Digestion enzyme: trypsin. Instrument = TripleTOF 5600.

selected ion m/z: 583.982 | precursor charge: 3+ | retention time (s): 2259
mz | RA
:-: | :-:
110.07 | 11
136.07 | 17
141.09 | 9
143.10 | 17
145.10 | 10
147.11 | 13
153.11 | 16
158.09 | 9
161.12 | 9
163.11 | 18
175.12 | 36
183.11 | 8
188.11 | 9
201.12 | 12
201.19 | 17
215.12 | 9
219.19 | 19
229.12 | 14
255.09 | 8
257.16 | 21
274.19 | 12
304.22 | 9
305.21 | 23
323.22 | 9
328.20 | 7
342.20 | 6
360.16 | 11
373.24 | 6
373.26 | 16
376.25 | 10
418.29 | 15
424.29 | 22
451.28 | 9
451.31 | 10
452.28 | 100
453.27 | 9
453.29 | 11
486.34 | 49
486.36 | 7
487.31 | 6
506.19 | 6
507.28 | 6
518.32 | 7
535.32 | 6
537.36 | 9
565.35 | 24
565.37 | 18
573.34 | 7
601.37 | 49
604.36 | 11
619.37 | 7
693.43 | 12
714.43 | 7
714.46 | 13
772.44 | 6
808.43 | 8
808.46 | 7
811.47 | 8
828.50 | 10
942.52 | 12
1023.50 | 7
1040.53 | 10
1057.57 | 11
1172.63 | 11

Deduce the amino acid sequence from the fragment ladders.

Precursor: m/z 583.982; charge: 3+; neutral mass: 1748.924 Da.

y series (read from the C-terminus; start 19.018, water plus a proton):
y1 175.12: +156.10 = R
y2 274.19: +99.07 = V
y3 373.26: +99.07 = V
y4 486.34: +113.08 = L/I
y5 601.37: +115.03 = D
y6 714.46: +113.09 = L/I
y7 828.50: +114.04 = N
y9 1057.57: +229.07 = a gap that could be D + N
Going from the last y ion to the whole peptide (MH+): 692.36 = an unread stretch

b-ion ladder, read starting at the N-terminus, from a single proton (1.007):
b1 452.28: +451.27 = F with the terminal +304.21
b2 565.37: +113.09 = L/I
b3 693.43: +128.06 = Q
b4 808.46: +115.03 = D

From b 808.46, y 828.50 and the neutral mass: 113.98 = N

Answer: the peptide is (itraq8)-FLQDNNLDLVVR, with calculated mass 1748.973 Da. The mass differences alone cannot distinguish L from I.

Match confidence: 99%
Peak assignments:
- y(1)-NH3, 158.09
- y(1), 175.12
- int(LD-CO), 201.12
- int(LD), 229.12
- y(2)-NH3, 257.16
- y(2), 274.19
- tag ion, 305.21
- y(3), 373.26
- a(1), 424.29
- b(1), 452.28
- y(4), 486.34
- a(2), 537.36
- b(2), 565.37
- y(5), 601.37
- b(3), 693.43
- y(6), 714.46
- b(4), 808.46
- y(7)-NH3, 811.47
- y(7), 828.50
- y(8), 942.52
- y(9)-NH3, 1040.53
- y(9), 1057.57